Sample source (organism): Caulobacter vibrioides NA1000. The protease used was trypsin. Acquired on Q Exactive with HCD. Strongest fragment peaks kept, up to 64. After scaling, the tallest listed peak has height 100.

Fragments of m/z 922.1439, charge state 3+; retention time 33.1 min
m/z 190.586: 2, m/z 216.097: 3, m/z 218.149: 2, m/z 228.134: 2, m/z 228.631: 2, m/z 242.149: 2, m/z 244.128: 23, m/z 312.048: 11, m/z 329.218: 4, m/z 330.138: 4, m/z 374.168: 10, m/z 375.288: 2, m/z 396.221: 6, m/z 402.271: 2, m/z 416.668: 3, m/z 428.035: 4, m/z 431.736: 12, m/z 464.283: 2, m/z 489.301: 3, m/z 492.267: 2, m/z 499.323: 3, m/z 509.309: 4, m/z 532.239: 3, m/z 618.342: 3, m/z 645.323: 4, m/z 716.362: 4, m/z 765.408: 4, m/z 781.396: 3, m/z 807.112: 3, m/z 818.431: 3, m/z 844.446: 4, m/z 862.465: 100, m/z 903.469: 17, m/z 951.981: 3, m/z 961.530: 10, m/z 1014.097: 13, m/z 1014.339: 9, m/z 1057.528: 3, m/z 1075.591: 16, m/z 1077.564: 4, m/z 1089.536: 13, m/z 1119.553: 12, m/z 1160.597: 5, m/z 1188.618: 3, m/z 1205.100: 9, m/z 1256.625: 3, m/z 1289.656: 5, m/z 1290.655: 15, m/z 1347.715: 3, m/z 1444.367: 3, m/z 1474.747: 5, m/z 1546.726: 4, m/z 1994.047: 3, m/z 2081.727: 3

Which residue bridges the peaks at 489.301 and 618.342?
Taking the difference yields 129.041, in agreement with glutamate (E), residue mass 129.043.

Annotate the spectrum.
- 218.149: y2
- 402.271: y4
- 489.301: y5
- 618.342: y6
- 765.408: y7
- 431.736: y8 2+
- 961.530: y9
- 1290.655: y12
- 1119.553: y20 2+
- 1289.656: y24 2+
- 244.128: b3
- 1474.747: b14
- 781.396: b15 2+
- 951.981: b18 2+
- 396.221: b5-H2O
- 509.309: b6-H2O
- 844.446: b9-H2O
- 216.097: int. QS
- 228.134: int. GLG
- 242.149: int. LQ
- 330.138: int. SQN
- 374.168: int. PFE
- 532.239: int. PFESA
- 645.323: int. PFESAL

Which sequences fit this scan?
SVGLGLMGFHSFLQSQNVPFESALAK
Posterior probability: 99%
Next best: none

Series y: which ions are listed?
y2, y4, y5, y6, y7, y8, y9, y12, y20 and y24.